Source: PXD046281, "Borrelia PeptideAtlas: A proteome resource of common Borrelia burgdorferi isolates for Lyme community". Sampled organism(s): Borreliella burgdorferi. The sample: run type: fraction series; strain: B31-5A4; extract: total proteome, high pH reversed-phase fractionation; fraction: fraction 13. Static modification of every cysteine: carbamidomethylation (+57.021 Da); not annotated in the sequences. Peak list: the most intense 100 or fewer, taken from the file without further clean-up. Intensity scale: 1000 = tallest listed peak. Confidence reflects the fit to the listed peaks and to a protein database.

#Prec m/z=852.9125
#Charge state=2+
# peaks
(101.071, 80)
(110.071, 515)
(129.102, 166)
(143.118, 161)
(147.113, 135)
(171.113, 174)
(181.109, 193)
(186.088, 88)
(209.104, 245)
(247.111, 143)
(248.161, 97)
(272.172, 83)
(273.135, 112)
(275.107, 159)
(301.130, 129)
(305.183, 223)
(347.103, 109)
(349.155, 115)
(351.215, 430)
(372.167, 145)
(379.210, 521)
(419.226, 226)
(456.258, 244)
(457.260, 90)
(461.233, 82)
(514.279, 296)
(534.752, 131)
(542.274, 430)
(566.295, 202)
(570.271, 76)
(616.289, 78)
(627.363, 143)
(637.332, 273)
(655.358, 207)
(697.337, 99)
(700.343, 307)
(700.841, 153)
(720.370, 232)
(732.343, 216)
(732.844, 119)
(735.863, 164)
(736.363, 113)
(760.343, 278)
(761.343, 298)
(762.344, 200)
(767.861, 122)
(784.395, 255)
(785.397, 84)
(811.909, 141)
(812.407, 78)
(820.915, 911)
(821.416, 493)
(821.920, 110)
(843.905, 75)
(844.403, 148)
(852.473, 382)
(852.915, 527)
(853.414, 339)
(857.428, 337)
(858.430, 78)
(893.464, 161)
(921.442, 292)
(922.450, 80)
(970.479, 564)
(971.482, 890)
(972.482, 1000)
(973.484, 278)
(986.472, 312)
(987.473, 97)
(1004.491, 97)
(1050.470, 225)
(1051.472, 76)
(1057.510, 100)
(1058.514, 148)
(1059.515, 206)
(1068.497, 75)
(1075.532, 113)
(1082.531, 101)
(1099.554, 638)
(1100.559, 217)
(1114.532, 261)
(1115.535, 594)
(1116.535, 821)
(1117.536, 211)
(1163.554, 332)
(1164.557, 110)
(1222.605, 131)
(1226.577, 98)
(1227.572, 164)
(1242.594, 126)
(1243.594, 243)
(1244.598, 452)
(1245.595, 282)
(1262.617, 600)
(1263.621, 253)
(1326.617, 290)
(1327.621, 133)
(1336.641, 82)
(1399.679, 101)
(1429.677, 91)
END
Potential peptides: {"GIAHYLEHM[+15.9949]AFNGTK": 0.99}
Mods: oxidation on M9
Mass error: +0.9 ppm
Bond coverage: 13 of 14
Observed mass: 1703.810 Da
Assigned peaks: precursor-CH4SO²⁺ (820.915) | y10-CH4SO (1099.554) | y11-CH4SO (1262.617) | precursor²⁺ (852.915) | b4 (379.210) | immonium H (110.071) | precursor-CH4SO²⁺ isotope (821.416) | a4 (351.215) | b5 (542.274) | precursor²⁺ isotope (853.414) | y8-CH4SO (857.428) | y10 (1163.554) | y9-CH4SO (986.472) | y12-CH4SO²⁺ (700.343) | a5 (514.279) | y11 (1326.617) | y6 (637.332) | b7 (784.395) | y11-CH4SO isotope (1263.621) | y7-CH4SO (720.370) | y4 (419.226) | y9 (1050.470) | y3 (305.183) | y10-CH4SO isotope (1100.559) | y12²⁺ (732.343) | b6 (655.358) | y5 (566.295) | b2 (171.113) | y1-H2O (129.102) | y13-CH4SO²⁺ (735.863) | a2 (143.118) | y12-CH4SO²⁺ isotope (700.841) | precursor-NH3²⁺ (844.403) | internal-AHY (372.167) | a6 (627.363) | y1 (147.113) | y11 isotope (1327.621) | b9²⁺ (534.752) | b11-CH4SO (1222.605) | y13²⁺ (767.861) | y12²⁺ isotope (732.844) | y13-CH4SO²⁺ isotope (736.363) | b10-CH4SO (1075.532) | y10 isotope (1164.557) | precursor-CH4SO²⁺ 2nd isotope (821.920) | y12-CH4SO (1399.679) | y2 (248.161) | y9-CH4SO isotope (987.473) | b9-CH4SO (1004.491) | b7 isotope (785.397) | b8²⁺ (461.233) | b12-CH4SO (1336.641) | y8-CH4SO isotope (858.430) | y9 isotope (1051.472) | b10²⁺ (570.271) | precursor-H2O²⁺ (843.905) | b9 (1068.497)